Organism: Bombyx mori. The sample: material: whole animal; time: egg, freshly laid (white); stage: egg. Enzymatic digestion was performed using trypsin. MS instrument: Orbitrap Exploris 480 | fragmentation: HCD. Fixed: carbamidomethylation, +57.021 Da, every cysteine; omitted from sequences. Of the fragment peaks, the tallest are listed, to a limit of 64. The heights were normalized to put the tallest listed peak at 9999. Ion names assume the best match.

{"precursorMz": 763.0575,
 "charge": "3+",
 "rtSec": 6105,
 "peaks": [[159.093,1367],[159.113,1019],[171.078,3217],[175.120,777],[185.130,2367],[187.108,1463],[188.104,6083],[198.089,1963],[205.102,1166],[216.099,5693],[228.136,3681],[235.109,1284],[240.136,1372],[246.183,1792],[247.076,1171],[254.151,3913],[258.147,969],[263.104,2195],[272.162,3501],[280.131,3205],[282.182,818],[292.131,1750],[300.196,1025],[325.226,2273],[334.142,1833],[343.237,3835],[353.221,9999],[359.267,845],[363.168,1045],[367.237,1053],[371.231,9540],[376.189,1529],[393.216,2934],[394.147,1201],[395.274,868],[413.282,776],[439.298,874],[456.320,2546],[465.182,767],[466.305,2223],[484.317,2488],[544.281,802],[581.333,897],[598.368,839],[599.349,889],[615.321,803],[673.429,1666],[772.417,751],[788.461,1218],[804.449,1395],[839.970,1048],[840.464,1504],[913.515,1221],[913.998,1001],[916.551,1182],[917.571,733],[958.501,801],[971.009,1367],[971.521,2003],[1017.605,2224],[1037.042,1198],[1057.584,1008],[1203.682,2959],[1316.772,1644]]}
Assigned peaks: 246.183 y2 +VK | 359.267 y3 +I | 673.429 y6 +GKE | 788.461 y7 +D | 916.551 y8 +K | 1017.605 y9 +T | 1203.682 y10 +W | 1316.772 y11 +L | 804.449 y13++ +YQ | 839.970 y14++ +A | 971.009 y16++ +DF | 216.099 b2 +NT | 300.196 y5-NH3++ | 198.089 b2-H2O | 188.104 a2 | 334.142 internal-DFA | 353.221 internal-KEI-H2O | 363.168 internal-AYQ | 371.231 internal-KEI | 394.147 internal-MDF | 465.182 internal-MDFA | 159.093 imm(W) | 840.464 y14++ isotope
Candidate peptides:
* NTMDFAYQLWTKDGKEIVK, probability 0.99
Mass error: +6.6 ppm
Bonds covered: 12 of 18
Residues the ladder does not order: N1-T2, D4-F5, Y7-Q8, G14-E16, V18-K19